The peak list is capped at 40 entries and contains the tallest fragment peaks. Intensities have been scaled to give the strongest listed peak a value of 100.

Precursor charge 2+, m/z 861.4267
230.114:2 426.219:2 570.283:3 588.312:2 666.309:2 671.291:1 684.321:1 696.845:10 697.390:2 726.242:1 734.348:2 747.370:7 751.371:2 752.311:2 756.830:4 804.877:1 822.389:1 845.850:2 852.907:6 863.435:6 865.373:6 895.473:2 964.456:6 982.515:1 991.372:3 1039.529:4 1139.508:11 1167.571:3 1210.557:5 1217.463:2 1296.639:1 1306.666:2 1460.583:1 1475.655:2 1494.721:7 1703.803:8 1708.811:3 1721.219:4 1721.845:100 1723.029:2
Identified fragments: 426.219 = y3 +NHR | 895.473 = y7 | 982.515 = y8 +S | 1039.529 = y9 +G | 1167.571 = y10 +Q | 696.845 = y12²⁺ +PQ | 747.370 = y13²⁺ +T | 804.877 = y14²⁺ +D | 1296.639 = b12 | 666.309 = b6-NH3 | 852.907 = precursor-NH3²⁺ | 1721.845 = precursor
Leading candidate: IDTPQQGSIQDINHR
Confidence in the match: 99%
Molecular formula: C71H116N24O26
Theoretical neutral mass: 1720.8493 Da
Precursor error: -6.0 ppm
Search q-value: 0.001
Source protein: Interleukin-36 alpha (IL36A, Q9UHA7)
Location: 7-21
Organism: Homo sapiens

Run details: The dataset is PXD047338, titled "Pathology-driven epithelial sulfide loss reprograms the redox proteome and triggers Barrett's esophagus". Species: Homo sapiens. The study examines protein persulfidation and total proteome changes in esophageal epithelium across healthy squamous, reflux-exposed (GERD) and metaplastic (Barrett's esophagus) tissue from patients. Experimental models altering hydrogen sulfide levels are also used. The sample: material: esophageal biopsy. The protease used was trypsin. Recorded on timsTOF Pro 2.